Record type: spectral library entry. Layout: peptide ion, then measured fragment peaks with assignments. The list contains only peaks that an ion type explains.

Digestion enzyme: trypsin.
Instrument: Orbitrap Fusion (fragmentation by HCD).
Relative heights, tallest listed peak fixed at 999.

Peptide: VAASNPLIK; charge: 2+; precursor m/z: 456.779
  129.102 [825] (y1-H2O)
  130.086 [339] (y1-NH3)
  143.118 [999] (a2)
  147.113 [693] (y1)
  171.113 [574] (b2)
  260.197 [211] (y2)
  324.229 [131] (internal-PLI)
  370.172 [190] (internal-ASNP)
  412.220 [121] (internal-SNPL)
  470.333 [543] (y4)
  635.357 [220] (b7-H2O)
  671.409 [184] (y6)
  742.445 [404] (y7)
  813.482 [344] (y8)
ID confidence: 99%

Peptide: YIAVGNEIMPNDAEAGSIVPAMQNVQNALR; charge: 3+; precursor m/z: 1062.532
  169.097 [44] (internal-PA)
  175.119 [43] (y1)
  249.160 [29] (a2)
  277.155 [41] (b2)
  288.204 [25] (y2)
  327.130 [90] (internal-PND)
  348.192 [85] (b3)
  398.168 [56] (internal-PNDA)
  419.266 [27] (a4)
  447.261 [24] (b4)
  473.283 [41] (y4)
  527.210 [106] (internal-PNDAE)
  598.247 [51] (internal-PNDAEA)
  601.343 [62] (y5)
  621.325 [126] (y11²⁺)
  700.408 [24] (y6)
  730.343 [49] (b7-NH3)
  747.365 [47] (b7)
  814.451 [57] (y7)
  843.430 [38] (b8-NH3)
  860.451 [70] (b8)
  942.511 [90] (y8)
  974.469 [39] (b9-NH3)
  991.491 [146] (b9)
  1073.552 [79] (y9)
  1144.587 [53] (y10)
  1224.614 [41] (y11-NH3)
  1241.641 [999] (y11)
  1340.711 [217] (y12)
  1453.794 [35] (y13)
  1714.785 [27] (b17-H2O)
ID confidence: 99%

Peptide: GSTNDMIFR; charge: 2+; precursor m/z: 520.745
  104.053 [124] (immonium M)
  117.066 [150] (a2)
  120.081 [592] (immonium F)
  145.061 [119] (b2)
  175.119 [660] (y1)
  198.087 [127] (internal-TN-H2O)
  216.098 [162] (internal-TN)
  228.098 [220] (b3-H2O)
  305.161 [221] (y2-NH3)
  313.114 [142] (internal-TND-H2O)
  322.187 [892] (y2)
  331.125 [96] (internal-TND)
  361.118 [106] (internal-NDM)
  435.272 [928] (y3)
  566.312 [999] (y4)
  681.339 [799] (y5)
  778.357 [185] (y6-NH3)
  795.381 [808] (y6)
  896.429 [276] (y7)
ID confidence: 99%